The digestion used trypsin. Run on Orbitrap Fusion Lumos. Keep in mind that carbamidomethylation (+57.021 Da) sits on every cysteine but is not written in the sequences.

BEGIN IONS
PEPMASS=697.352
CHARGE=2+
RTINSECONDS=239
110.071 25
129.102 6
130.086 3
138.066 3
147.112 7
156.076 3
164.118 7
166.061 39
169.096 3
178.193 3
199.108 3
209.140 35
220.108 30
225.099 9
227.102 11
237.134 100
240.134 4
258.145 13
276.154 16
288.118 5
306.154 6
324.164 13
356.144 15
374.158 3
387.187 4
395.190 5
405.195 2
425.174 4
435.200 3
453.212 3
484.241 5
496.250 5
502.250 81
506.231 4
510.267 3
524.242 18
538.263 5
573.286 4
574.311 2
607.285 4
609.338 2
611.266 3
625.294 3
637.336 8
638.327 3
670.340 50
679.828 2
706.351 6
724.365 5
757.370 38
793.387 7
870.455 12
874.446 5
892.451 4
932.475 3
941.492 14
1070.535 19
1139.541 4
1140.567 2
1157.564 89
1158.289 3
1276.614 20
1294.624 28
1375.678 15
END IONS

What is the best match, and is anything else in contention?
{"VHSEAISPAPEEK": "almost certain"}

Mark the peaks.
ion	m/z
b2	237.134
y11	1157.564
y4	502.250
y6	670.340
y7	757.370
a2	209.140
y12	1294.624
Imm-H	110.071
y12-H2O	1276.614
y10	1070.535
b5	524.242
y2	276.154
int(PEE)	356.144
y9	941.492
b3	324.164
y2-H2O	258.145
y8	870.455
int(PE)	227.102
int(HS)	225.099
y1	147.112
b3-H2O	306.154
b7-H2O	706.351
y1-H2O	129.102
int(PAPE)	395.190
b7	724.365
y4-H2O	484.241
a5	496.250
b9-H2O	874.446
int(SEA)	288.118
y3-H2O	387.187
b9	892.451
y5	573.286
int(HSEA)	425.174
b5-H2O	506.231
y1-NH3	130.086
b4	453.212
int(PE-CO)	199.108
b4-H2O	435.200
int(PA)	169.096
y3	405.195

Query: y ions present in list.
y1, y2, y3, y4, y5, y6, y7, y8, y9, y10, y11 and y12.

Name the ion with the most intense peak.
That peak, m/z 237.134, is b2: the first 2 residues (VH), charge 1+.

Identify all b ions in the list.
b2, b3, b4, b5, b7 and b9.